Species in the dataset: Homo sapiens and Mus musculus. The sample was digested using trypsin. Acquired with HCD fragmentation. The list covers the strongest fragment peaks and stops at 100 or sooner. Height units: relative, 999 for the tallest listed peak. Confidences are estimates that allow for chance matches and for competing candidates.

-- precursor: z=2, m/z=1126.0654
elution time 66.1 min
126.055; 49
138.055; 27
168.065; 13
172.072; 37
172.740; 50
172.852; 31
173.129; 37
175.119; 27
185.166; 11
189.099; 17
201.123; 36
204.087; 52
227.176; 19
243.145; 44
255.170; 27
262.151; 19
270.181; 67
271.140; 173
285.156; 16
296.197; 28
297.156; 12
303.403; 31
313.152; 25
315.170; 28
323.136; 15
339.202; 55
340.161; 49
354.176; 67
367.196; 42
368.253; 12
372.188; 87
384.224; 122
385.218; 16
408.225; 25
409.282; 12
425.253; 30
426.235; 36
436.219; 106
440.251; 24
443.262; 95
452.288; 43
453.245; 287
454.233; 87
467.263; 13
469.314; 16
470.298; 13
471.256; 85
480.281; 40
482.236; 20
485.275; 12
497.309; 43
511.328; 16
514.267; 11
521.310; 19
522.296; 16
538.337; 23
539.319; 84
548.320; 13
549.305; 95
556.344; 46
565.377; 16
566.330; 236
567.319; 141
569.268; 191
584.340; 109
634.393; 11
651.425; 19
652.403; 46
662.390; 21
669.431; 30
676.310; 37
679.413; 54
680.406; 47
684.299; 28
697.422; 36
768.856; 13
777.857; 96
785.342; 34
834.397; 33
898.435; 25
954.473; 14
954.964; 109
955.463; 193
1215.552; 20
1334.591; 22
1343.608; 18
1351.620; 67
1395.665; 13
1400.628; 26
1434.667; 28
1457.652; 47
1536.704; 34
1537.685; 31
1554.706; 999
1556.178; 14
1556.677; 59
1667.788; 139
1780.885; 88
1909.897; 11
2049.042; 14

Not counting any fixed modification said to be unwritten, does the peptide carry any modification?
Yes. Modification(s): an N-acetylhexosamine on N13.

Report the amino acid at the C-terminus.
R (arginine).

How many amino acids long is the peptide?
Number of residues: 21.

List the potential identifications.
SINGVLLPGGGAN(hexnac)LTDSGYSR
Assignment confidence: 90%

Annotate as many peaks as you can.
{"int. NG": 172.072, "a2": 173.129, "y1": 175.119, "b2": 201.123, "int. LL": 227.176, "y2": 262.151, "int. GVL": 270.181, "int. NGV": 271.140, "int. ING": 285.156, "b3-H2O": 297.156, "b3": 315.170, "int. PGGGA": 340.161, "b4-H2O": 354.176, "b4": 372.188, "int. INGV": 384.224, "a5": 443.262, "b5-H2O": 453.245, "b5-NH3": 454.233, "b5": 471.256, "y4": 482.236, "a6": 556.344, "b6-H2O": 566.330, "b6-NH3": 567.319, "y5": 569.268, "b6": 584.340, "a7": 669.431, "b7-H2O": 679.413, "y6": 684.299, "b7": 697.422, "y14-H2O^2+": 768.856, "y14^2+": 777.857, "y7": 785.342, "y15^2+": 834.397, "y8": 898.435, "y9": 1215.552, "y11": 1343.608, "y12": 1400.628, "y13": 1457.652, "y14-H2O": 1536.704, "y14-NH3": 1537.685, "y14": 1554.706, "y15": 1667.788, "y16": 1780.885}

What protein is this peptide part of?
Gamma-glutamyl hydrolase (Ggh, Q9Z0L8, Mus musculus), residues 88 to 108.

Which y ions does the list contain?
y1, y2, y4, y5, y6, y7, y8, y9, y11, y12, y13, y14, y15 and y16.

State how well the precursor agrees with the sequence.
+1.5 ppm, based on a calculated m/z of 1126.0637.